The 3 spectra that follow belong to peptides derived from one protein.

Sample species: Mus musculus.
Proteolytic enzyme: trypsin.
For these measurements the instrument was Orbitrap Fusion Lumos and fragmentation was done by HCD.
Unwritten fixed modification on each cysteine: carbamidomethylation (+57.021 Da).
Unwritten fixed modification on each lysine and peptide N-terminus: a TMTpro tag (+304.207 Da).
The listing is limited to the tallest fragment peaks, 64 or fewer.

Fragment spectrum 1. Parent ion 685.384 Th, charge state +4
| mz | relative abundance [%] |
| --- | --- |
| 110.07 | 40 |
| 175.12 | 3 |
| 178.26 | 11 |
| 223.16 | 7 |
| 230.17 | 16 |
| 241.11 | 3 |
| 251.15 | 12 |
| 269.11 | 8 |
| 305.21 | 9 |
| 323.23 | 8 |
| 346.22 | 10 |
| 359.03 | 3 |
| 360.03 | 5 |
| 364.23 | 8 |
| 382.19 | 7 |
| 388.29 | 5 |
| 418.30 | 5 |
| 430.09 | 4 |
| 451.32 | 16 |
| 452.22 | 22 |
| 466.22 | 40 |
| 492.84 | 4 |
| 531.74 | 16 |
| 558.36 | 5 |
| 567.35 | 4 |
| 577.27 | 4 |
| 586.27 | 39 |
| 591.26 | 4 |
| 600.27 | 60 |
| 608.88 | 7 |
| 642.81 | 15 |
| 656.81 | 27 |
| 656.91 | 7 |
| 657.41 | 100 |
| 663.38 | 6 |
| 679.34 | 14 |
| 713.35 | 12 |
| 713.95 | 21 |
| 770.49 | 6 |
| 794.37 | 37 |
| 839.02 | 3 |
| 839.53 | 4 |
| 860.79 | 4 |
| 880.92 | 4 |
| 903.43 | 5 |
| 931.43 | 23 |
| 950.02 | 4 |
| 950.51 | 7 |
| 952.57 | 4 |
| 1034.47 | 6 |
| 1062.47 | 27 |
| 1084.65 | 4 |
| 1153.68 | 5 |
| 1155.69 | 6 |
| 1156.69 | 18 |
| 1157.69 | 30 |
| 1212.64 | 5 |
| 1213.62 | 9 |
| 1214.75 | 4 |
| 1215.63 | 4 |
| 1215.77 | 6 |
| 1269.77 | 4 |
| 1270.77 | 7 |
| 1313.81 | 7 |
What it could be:
* CVDDHMHLIPTMTKK [firm]
Fragment annotation: y1 451.32; y3 2+ 492.84; y4 2+ 558.36; y5 2+ 608.88; y6 1313.81; y6 2+ 657.41; y7 2+ 713.95; y8 2+ 770.49; y9 2+ 839.02; b3 679.34; b4 794.37; b5 931.43; b5 2+ 466.22; b6 1062.47; b6 2+ 531.74; b7 2+ 600.27; b8 2+ 656.81; b9 2+ 713.35; b7-H2O 2+ 591.26; a5 903.43; a6 1034.47; int HL-CO 223.16; int HM-CO 241.11; int HL 251.15; int HM 269.11; int HLI 364.23; int MHL 382.19; immonium H 110.07; cleaved tag 305.21; y9 2+ 13C 839.53

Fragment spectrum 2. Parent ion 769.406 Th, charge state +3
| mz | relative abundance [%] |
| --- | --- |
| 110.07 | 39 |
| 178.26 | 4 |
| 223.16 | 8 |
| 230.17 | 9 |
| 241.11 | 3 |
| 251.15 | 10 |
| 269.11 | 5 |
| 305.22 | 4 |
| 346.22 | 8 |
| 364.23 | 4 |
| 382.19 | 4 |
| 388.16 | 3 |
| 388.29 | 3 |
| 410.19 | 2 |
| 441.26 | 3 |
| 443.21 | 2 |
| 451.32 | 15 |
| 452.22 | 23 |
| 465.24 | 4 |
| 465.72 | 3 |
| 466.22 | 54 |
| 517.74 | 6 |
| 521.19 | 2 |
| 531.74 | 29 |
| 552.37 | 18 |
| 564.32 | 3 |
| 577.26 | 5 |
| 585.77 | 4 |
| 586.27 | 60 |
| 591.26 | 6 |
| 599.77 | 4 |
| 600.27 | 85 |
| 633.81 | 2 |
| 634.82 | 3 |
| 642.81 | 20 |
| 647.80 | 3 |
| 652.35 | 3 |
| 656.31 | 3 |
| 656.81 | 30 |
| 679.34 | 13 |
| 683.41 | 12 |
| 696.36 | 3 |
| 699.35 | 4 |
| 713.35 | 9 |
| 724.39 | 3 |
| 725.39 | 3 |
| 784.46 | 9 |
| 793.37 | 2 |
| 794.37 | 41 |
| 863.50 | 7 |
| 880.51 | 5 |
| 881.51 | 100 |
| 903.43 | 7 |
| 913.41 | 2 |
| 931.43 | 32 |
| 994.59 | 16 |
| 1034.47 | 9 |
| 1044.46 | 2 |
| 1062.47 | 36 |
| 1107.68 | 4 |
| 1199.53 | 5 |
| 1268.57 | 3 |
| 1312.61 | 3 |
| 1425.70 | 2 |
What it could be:
* CVDDHMHLIPTMTK [firm]
Fragment annotation: y1 451.32; y2 552.37; y3 683.41; y4 784.46; y5 881.51; y5 2+ 441.26; y6 994.59; y7 1107.68; b1 465.24; b2 564.32; b3 679.34; b4 794.37; b5 931.43; b5 2+ 466.22; b6 1062.47; b6 2+ 531.74; b7 1199.53; b7 2+ 600.27; b8 1312.61; b8 2+ 656.81; b9 1425.70; b9 2+ 713.35; y5-H2O 863.50; b5-H2O 913.41; b6-H2O 1044.46; b7-H2O 2+ 591.26; b8-H2O 2+ 647.80; a5 903.43; a6 1034.47; int HL-CO 223.16; int HM-CO 241.11; int HL 251.15; int HM 269.11; int HLI 364.23; int MHL 382.19; int DHMH 521.19; immonium H 110.07; cleaved tag 305.22

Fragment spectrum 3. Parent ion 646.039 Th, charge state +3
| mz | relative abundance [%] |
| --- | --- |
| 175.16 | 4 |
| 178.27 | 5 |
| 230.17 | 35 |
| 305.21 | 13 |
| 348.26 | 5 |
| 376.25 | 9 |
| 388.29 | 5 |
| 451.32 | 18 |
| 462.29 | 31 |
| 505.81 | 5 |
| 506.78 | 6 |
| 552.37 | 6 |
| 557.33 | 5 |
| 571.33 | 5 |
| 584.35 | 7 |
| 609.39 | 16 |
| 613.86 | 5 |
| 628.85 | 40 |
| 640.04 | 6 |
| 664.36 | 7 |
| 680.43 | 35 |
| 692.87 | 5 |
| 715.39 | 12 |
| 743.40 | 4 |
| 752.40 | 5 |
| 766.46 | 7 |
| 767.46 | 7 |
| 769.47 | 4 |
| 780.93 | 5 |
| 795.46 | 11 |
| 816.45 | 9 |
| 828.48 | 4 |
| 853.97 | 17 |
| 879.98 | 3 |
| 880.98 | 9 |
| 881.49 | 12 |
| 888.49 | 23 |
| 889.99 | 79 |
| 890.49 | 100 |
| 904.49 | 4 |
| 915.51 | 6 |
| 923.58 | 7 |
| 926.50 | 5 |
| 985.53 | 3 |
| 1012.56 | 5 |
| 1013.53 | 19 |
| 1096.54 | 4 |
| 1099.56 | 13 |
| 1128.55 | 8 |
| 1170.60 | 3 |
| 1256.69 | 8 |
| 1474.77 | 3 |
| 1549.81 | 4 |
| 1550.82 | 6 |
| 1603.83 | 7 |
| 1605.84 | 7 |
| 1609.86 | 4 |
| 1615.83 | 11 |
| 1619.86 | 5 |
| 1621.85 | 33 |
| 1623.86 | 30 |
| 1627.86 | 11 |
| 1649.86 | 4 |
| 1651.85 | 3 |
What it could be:
* AKDSMDAGTK [firm]
Fragment annotation: y1 451.32; y2 552.37; y3 609.39; y4 680.43; y5 795.46; y6 926.50; y7 1013.53; y8 1128.55; y9 2+ 780.93; b1 376.25; b3 923.58; b3 2+ 462.29; b4 2+ 505.81; b5 2+ 571.33; b6 1256.69; b6 2+ 628.85; b7 2+ 664.36; b8 2+ 692.87; b9 2+ 743.40; a1 348.26; prec-H2O 3+ 640.04; cleaved tag 305.21

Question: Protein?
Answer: Protein FAM136A (Fam136a, Q9CR98).

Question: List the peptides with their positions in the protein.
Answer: AKDSMDAGTK (90-99), CVDDHMHLIPTMTK (114-127), CVDDHMHLIPTMTKK (114-128).

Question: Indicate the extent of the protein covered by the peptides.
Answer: 25/138 residues (18%).